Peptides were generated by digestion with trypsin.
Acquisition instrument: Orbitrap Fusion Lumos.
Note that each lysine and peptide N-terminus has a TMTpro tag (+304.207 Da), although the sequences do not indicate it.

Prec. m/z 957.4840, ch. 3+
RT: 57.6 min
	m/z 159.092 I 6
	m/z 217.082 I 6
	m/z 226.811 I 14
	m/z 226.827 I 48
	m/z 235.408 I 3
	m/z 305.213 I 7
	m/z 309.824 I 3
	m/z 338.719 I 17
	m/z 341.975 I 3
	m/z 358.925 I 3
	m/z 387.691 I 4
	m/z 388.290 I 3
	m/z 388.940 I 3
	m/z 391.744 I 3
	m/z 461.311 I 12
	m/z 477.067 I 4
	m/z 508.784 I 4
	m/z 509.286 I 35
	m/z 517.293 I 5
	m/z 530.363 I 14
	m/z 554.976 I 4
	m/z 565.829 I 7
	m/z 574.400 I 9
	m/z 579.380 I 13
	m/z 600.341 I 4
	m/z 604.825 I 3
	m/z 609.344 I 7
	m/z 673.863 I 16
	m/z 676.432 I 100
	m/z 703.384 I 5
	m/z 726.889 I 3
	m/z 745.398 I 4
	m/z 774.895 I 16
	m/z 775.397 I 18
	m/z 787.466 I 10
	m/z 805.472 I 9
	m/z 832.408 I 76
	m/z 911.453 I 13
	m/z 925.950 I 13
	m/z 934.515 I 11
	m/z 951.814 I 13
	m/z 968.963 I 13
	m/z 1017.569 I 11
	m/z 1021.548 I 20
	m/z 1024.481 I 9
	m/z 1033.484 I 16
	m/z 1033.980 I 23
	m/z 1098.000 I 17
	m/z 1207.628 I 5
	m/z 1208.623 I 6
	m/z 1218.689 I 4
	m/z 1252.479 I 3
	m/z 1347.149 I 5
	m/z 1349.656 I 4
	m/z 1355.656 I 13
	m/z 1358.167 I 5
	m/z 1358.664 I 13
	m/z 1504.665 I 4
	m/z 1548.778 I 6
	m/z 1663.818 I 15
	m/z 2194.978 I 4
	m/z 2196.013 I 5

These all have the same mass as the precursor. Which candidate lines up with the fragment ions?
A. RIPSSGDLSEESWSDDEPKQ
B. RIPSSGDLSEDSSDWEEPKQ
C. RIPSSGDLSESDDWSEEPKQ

C.

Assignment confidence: 99%
Fragment annotation:
- Imm-W, 159.092
- internal SE, 217.082
- tag ion, 305.213
- y3(2+), 338.719
- b1, 461.311
- b7(2+), 509.286
- internal PK, 530.363
- b8(2+), 565.829
- b2, 574.400
- y2, 579.380
- b9-18(2+), 600.341
- b9(2+), 609.344
- b10(2+), 673.863
- y3, 676.432
- b12(2+), 774.895
- b12(2+) isotope, 775.397
- y4-18, 787.466
- y4, 805.472
- b13(2+), 832.408
- y5, 934.515
- precursor-17(3+), 951.814
- b15(2+), 968.963
- b7, 1017.569
- y6, 1021.548
- b16-18(2+), 1024.481
- b16(2+), 1033.484
- b16(2+) isotope, 1033.980
- b17(2+), 1098.000
- y7, 1207.628
- y7 isotope, 1208.623
- b12, 1548.778
- b13, 1663.818